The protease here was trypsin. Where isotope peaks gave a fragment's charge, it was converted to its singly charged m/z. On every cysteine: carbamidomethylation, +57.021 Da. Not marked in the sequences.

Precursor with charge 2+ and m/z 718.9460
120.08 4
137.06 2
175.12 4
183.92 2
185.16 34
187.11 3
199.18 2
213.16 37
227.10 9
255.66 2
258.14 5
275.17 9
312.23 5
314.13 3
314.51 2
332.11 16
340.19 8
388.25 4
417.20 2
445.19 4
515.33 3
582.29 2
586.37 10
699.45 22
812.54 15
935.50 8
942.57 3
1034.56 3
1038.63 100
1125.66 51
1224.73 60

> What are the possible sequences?
IVVSPEIIALLNR
Probability correct: 0.99

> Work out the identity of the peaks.
ion	m/z
y(1)	175.12
a(2)	185.16
int VS	187.11
b(2)	213.16
int PE	227.10
b(3)	312.23
int SPE	314.13
int PEI	340.19
y(4)	515.33
y(5)	586.37
y(6)	699.45
y(7)	812.54
y(9)	1038.63
y(10)	1125.66
y(11)	1224.73

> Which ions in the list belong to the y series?
y1, y4, y5, y6, y7, y9, y10 and y11.

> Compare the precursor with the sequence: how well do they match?
Calc. m/z 718.9454, error +0.8 ppm.

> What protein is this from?
Vacuolar protein sorting-associated protein 13 (LOC113507727, A0A7E5X254, Trichoplusia ni), residues 1709 to 1721.

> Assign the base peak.
That's y(9) at m/z 1038.63, in other words the last 9 residues (PEIIALLNR), charge 1+.